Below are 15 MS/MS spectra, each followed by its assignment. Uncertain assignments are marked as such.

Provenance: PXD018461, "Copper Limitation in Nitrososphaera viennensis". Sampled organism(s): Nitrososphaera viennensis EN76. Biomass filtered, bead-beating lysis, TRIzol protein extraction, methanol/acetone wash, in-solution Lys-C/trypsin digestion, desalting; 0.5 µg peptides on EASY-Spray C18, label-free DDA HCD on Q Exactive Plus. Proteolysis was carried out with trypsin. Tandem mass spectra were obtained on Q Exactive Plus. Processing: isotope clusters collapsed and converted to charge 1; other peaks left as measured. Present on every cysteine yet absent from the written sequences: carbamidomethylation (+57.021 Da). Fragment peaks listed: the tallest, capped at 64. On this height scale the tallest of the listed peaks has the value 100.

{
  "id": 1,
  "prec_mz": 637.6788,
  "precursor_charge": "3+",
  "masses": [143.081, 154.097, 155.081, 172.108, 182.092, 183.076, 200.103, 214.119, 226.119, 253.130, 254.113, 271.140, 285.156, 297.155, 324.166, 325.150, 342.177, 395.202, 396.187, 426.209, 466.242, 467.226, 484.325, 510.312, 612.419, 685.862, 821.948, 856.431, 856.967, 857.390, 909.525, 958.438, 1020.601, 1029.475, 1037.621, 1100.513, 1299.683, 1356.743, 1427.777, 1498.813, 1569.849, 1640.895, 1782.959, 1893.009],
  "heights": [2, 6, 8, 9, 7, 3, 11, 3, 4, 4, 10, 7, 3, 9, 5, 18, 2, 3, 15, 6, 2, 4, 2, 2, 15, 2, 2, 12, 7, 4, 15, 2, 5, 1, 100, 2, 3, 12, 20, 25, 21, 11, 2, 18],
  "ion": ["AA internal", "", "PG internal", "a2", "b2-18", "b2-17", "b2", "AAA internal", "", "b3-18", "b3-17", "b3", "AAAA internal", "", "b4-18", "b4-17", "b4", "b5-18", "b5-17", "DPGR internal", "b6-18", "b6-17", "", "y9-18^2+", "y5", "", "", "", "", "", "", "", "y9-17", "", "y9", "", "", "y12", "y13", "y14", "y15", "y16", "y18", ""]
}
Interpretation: QAAAAAAGFDPGRDVRPLK - high, 99%

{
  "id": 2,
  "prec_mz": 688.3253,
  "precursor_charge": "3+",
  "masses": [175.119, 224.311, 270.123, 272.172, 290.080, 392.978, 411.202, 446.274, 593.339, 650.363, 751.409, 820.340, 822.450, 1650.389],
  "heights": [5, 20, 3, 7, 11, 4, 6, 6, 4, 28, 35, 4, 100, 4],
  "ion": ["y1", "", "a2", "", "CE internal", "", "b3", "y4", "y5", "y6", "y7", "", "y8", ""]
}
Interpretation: (pyro)-QWICEVDNNVATGFATVR - fairly high, 90%

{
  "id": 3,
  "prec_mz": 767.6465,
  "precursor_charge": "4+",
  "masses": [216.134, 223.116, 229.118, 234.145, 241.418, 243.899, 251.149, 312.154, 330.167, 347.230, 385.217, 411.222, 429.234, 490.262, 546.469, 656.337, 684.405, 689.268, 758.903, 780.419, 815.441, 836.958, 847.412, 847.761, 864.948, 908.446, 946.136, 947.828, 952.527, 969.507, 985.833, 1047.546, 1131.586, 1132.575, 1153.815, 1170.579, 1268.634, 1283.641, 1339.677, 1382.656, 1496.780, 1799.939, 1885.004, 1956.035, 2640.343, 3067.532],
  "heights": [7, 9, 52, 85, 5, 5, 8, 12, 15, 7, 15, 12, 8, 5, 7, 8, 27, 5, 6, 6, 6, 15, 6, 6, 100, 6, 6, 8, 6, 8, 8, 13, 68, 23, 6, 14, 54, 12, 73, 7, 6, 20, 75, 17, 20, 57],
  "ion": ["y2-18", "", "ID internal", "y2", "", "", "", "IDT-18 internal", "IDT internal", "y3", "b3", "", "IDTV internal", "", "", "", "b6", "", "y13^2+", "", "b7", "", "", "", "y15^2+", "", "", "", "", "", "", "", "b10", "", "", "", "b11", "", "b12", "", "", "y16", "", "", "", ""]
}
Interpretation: RIDTVVMSTQHAPDIGMNQLREEVISK - fairly high, 90%

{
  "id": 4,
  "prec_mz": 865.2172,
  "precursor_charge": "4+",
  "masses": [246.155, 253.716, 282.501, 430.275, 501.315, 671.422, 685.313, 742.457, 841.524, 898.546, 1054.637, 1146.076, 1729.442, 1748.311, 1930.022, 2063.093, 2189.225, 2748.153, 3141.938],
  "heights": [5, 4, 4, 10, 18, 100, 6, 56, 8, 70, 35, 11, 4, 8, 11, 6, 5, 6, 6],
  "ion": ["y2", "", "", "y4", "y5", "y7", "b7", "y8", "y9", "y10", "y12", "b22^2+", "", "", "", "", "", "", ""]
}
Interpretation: AAQDVEAIKAEADRAYLIGM(ox)TGIGVGVAGIAIAAR - fairly high, 90%

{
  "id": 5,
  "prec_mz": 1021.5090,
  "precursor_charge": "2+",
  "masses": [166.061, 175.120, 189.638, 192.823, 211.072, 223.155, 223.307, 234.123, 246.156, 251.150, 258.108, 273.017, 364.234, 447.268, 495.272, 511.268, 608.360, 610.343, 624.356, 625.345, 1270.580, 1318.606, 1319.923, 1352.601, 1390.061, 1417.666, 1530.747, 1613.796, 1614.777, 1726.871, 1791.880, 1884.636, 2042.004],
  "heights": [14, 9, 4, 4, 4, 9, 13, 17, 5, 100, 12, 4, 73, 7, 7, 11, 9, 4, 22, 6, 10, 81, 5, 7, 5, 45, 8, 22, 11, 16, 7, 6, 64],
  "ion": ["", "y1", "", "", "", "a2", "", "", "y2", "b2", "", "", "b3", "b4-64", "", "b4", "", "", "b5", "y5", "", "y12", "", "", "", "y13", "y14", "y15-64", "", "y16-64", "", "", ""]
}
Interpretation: IHLM(ox)LVGGNYMGNHELAR at M+1 - fairly high, 90%

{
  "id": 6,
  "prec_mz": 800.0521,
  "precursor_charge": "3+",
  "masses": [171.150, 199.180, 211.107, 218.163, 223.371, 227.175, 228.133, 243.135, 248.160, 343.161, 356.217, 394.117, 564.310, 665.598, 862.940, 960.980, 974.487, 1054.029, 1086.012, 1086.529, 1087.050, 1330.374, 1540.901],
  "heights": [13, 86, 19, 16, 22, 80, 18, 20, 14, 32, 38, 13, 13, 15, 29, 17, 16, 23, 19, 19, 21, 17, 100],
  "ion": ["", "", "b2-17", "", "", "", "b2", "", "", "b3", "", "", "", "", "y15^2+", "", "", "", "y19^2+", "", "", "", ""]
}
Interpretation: INDAMEPEARPTVPVM(ox)ENNVR - low, 60%

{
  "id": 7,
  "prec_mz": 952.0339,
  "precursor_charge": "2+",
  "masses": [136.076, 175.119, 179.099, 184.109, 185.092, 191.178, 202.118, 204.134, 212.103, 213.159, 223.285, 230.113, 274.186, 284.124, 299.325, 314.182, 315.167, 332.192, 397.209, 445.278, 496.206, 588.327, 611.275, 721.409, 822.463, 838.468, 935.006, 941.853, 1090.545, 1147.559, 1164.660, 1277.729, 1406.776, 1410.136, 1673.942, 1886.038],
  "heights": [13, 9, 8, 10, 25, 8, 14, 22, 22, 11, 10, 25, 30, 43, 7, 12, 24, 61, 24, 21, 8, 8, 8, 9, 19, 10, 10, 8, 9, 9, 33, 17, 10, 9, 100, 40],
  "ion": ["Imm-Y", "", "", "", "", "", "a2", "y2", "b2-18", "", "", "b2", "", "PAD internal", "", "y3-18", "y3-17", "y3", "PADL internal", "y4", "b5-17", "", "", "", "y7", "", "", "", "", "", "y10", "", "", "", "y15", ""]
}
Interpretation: QTPADLIDKVTYLIQGK - fairly high, 90%

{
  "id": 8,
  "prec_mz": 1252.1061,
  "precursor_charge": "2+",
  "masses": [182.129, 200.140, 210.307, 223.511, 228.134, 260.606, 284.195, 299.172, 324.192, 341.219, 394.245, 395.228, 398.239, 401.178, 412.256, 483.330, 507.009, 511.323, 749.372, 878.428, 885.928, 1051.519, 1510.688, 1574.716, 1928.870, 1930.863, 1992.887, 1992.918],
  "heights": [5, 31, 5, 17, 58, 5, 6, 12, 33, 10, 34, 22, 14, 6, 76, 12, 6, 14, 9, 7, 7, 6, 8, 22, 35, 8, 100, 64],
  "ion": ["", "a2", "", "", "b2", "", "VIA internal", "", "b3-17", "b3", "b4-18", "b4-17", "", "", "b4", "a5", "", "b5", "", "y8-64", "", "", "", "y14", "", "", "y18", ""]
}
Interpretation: QVIAVPSSFPYGSLDEM(ox)VSDFAK - low, 60%

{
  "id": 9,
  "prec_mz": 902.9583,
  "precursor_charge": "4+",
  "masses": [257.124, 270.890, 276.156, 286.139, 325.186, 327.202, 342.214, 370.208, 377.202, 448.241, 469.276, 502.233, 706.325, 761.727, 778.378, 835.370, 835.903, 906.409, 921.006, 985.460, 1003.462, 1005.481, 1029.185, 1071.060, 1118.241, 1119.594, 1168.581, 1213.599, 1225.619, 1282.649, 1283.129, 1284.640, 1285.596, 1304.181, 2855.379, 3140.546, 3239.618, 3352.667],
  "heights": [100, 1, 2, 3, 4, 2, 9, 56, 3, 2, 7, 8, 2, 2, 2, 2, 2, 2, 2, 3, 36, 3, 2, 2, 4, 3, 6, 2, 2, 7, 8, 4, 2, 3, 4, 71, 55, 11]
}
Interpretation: unassigned

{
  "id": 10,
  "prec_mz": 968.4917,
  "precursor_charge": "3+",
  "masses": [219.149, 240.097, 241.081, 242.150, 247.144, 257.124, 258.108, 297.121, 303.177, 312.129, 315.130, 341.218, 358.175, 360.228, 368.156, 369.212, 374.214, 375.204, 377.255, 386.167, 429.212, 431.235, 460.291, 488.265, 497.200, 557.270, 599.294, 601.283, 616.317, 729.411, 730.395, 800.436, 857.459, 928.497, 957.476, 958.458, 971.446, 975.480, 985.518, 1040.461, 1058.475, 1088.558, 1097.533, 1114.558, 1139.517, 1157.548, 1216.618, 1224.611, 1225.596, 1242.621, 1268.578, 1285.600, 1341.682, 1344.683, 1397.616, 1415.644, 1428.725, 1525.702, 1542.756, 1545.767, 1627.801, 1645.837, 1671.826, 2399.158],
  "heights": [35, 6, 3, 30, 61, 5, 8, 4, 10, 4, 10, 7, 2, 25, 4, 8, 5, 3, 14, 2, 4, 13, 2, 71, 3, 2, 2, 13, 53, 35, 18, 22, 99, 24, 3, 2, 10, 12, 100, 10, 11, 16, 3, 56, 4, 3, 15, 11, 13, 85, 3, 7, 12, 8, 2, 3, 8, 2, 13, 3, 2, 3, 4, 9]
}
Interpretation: unidentified

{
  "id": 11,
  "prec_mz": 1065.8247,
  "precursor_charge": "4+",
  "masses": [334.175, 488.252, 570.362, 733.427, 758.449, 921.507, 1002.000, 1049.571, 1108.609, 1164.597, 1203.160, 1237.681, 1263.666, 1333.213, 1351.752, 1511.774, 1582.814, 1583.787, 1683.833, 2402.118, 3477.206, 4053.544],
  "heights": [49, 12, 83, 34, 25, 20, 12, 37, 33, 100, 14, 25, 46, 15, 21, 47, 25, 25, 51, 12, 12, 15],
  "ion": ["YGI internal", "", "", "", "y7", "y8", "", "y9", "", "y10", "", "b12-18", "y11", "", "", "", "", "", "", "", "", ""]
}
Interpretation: GNILDIGKETITVEITGTPDKIDAFKNLVDQYGITQLAR - low, 60%

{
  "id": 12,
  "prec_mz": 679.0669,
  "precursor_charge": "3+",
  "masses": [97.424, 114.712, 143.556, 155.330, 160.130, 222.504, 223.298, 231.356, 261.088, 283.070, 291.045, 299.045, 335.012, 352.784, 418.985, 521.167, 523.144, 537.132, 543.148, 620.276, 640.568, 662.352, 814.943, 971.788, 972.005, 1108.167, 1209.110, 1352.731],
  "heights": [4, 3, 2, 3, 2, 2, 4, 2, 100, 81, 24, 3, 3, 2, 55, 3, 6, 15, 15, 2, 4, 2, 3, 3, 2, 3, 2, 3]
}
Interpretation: none found

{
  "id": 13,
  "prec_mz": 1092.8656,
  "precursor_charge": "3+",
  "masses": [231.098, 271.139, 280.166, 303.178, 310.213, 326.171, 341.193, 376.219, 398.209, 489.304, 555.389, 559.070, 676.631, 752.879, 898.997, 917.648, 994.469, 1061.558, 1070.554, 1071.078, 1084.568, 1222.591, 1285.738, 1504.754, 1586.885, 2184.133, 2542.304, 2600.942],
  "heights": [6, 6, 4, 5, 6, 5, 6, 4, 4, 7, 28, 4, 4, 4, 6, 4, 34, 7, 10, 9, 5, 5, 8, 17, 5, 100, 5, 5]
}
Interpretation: none found

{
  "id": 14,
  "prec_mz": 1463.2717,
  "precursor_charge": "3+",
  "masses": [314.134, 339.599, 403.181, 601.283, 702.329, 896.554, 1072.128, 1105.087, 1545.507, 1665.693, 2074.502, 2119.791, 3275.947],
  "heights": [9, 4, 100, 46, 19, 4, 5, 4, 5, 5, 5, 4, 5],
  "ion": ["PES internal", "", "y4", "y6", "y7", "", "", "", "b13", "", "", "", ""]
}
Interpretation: VSGYCDECGEWSDLLQYDEGTFICEVCRGEATPTPESA - low, 60%

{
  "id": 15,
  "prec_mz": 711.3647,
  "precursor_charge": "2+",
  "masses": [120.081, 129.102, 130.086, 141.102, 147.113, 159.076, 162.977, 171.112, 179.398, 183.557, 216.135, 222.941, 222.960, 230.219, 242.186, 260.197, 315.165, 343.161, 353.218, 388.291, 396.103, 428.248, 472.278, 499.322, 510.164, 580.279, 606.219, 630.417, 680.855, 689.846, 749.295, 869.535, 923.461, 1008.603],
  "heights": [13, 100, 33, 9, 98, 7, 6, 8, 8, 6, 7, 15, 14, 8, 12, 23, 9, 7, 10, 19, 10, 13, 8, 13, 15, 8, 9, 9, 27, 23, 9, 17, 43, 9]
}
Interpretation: unidentified